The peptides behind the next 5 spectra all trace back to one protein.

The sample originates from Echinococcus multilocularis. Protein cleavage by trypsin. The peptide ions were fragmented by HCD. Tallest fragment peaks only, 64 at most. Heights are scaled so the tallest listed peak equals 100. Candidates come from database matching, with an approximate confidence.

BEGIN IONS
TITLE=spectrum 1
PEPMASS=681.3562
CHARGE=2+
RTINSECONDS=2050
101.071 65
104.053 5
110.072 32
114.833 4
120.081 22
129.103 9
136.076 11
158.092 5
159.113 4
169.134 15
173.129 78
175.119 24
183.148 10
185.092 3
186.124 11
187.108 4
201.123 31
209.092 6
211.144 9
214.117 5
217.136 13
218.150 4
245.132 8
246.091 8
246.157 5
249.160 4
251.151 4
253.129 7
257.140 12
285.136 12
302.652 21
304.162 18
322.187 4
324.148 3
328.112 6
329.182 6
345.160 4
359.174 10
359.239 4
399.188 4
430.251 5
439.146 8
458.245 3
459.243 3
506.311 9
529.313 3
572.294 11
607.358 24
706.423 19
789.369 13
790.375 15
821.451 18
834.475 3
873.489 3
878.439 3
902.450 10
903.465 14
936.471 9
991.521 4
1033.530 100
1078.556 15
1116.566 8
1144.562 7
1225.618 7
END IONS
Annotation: 175.119 y1 +R, 246.157 y2 +A, 359.239 y3 +L, 506.311 y4 +F, 607.358 y5 +T, 706.423 y6 +V, 821.451 y7 +D, 936.471 y8 +D, 1033.530 y9 +P, 201.123 b2 +SL, 329.182 b3 +Q, 1116.566 b10, 158.092 y1-NH3, 1144.562 y10-NH3, 572.294 y10-H2O++, 173.129 a2, 328.112 int(PDD), 101.071 immonium Q, 120.081 immonium F
Peptide call: SLQPDDVTFLAR (prob. 99%)

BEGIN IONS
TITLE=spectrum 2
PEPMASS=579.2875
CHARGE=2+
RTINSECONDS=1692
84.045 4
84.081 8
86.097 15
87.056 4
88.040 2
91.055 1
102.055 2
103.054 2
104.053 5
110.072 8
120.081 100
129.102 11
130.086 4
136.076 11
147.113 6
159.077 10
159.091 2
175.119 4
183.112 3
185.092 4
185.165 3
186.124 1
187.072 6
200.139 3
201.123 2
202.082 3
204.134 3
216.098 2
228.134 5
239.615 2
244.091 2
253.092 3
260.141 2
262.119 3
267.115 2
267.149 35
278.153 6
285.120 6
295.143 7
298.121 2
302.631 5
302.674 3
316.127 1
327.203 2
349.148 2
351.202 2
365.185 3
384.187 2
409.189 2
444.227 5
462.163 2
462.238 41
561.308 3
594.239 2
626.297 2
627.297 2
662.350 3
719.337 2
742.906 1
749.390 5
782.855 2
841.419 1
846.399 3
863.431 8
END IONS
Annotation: 147.113 y1 +K, 278.153 y2 +M, 365.185 y3 +S, 462.238 y4 +P, 561.308 y5 +V, 662.350 y6 +T, 749.390 y7 +S, 863.431 y8 +N, 295.143 b2 +FF, 409.189 b3 +N, 129.102 y1-H2O, 130.086 y1-NH3, 260.141 y2-H2O, 444.227 y4-H2O, 846.399 y8-NH3, 267.149 a2, 183.112 int(TV-H2O), 185.092 int(PS), 201.123 int(TV), 202.082 int(NS), 262.119 int(FN), 84.081 immonium K-NH3, 87.056 immonium N, 104.053 immonium M, 120.081 immonium F
Peptide call: FFNSTVPSMK (prob. 99%)

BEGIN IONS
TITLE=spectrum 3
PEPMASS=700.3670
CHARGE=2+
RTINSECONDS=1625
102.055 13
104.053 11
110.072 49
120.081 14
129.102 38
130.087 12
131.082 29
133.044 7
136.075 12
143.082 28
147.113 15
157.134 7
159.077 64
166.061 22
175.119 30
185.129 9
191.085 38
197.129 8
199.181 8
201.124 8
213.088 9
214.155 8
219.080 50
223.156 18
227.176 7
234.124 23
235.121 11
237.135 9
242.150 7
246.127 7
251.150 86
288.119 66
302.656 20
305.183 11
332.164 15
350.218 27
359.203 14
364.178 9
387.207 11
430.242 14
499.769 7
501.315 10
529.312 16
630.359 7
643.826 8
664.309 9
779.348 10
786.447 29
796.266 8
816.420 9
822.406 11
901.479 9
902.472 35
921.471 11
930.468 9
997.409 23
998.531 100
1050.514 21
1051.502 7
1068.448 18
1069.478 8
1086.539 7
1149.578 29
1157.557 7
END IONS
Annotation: 147.113 y1 +K, 822.406 y7, 921.471 y8 +V, 1050.514 y9 +E, 1149.578 y10 +V, 643.826 y11++ +H, 251.150 b2 +LH, 350.218 b3 +V, 129.102 y1-H2O, 130.087 y1-NH3, 223.156 a2, 102.055 immonium E, 104.053 immonium M, 110.072 immonium H
Peptide call: LHVEVSTDQMLK (prob. 99%)
Probable second peptide in the scan: SMLASMDNNMTGK, 2+, precursor 700.30. Ions: 219.080 b2, 305.183 y3, 332.164 b3, 664.309 y6, 997.409 y9, 1068.448 y10

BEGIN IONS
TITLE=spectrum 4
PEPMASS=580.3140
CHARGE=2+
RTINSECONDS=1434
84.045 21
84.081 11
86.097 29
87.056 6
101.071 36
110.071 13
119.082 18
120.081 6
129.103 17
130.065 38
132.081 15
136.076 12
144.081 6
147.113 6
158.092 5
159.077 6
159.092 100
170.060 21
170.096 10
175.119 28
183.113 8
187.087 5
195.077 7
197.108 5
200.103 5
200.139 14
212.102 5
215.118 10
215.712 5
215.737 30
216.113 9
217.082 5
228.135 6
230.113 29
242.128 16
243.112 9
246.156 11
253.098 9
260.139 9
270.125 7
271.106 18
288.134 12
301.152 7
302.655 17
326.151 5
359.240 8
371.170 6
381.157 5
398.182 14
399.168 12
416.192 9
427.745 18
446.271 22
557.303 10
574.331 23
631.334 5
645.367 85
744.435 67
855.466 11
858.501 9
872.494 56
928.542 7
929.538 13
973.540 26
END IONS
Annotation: 175.119 y1 +R, 246.156 y2 +A, 359.240 y3 +I, 446.271 y4 +S, 574.331 y5 +Q, 645.367 y6 +A, 744.435 y7 +V, 872.494 y8 +Q, 973.540 y9 +T, 288.134 b2 +WT, 416.192 b3 +Q, 158.092 y1-NH3, 557.303 y5-NH3, 855.466 y8-NH3, 427.745 y8-H2O++, 270.125 b2-H2O, 398.182 b3-H2O, 399.168 b3-NH3, 260.139 a2, 200.103 int(AQ), 200.139 int(QV-CO), 212.102 int(TQ-H2O), 228.135 int(QV), 230.113 int(TQ), 84.045 immonium Q-NH3, 86.097 immonium L/I, 101.071 immonium Q, 159.092 immonium W
Peptide call: WTQVAQSIAR (prob. 99%)

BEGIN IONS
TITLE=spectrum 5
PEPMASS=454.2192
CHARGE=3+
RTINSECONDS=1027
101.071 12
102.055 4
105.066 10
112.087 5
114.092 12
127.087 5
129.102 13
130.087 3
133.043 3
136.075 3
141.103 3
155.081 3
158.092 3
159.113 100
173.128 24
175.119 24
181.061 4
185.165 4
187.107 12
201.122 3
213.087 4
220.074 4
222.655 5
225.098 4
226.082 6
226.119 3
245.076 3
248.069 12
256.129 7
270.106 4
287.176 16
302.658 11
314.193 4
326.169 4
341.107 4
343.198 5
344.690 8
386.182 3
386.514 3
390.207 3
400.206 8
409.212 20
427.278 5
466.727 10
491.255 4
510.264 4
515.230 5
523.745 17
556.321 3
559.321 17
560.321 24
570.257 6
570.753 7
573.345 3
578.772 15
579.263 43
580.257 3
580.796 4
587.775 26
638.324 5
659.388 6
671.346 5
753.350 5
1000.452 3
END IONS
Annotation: 175.119 y1 +R, 222.655 y3++ +LR, 573.345 y4 +E, 287.176 y4++, 344.690 y5++ +D, 409.212 y6++ +E, 466.727 y7++ +D, 523.745 y8++ +N, 587.775 y9++ +Q, 187.107 b2 +SV, 158.092 y1-NH3, 314.193 y2-NH3, 427.278 y3-NH3, 556.321 y4-NH3, 671.346 y5-NH3, 400.206 y6-H2O++, 515.230 y8-NH3++, 578.772 y9-H2O++, 579.263 y9-NH3++, 159.113 a2, 245.076 int(DE), 101.071 immonium Q, 102.055 immonium E, 112.087 immonium R-NH3
Peptide call: SVQNDEDELRR (prob. 99%)

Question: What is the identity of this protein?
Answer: Methionine--tRNA ligase, cytoplasmic (EmuJ_000972000, A0A068YB62).

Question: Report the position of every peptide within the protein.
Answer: SVQNDEDELRR (198-208), LHVEVSTDQMLK (209-220), WTQVAQSIAR (464-473), FFNSTVPSMK (657-666), SLQPDDVTFLAR (667-678).

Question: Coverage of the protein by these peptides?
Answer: 55 of its 819 residues (7%).